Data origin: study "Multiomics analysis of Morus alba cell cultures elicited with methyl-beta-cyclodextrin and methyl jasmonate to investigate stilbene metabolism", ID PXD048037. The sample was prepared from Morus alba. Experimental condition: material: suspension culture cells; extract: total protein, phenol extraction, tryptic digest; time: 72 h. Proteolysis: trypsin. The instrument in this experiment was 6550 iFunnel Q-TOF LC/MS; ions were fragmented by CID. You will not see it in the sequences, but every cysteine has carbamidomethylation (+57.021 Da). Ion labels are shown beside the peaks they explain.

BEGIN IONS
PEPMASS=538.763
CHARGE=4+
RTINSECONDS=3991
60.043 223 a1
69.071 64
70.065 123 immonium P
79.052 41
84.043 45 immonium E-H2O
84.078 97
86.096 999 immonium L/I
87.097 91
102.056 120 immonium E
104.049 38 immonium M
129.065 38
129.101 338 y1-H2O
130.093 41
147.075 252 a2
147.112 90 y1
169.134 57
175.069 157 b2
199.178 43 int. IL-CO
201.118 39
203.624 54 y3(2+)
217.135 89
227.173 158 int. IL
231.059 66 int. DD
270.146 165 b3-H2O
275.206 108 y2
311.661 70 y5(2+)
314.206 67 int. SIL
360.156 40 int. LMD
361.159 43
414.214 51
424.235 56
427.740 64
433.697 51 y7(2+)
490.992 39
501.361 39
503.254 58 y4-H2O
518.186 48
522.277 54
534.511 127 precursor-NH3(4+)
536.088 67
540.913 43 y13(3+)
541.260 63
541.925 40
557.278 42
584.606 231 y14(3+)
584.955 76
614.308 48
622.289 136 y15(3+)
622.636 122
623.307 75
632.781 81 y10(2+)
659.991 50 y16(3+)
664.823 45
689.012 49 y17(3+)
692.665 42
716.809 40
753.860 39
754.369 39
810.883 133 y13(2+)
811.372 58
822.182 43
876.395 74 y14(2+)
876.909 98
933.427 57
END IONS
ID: SSILMDIKPWDDETDMKK
Reliability: 0.99
Other candidates: nothing close
Formula: C93H150N22O32S2 | Matched intensity: 68% | Protein: Elongation factor 1-beta 1 (L484_022530, W9R533) | Protein positions: 134-151 | Neutral mass: 2151.023 Da | Order not fixed by the main ion series: D6-K8, P9-D11, D12-E13, T14-D15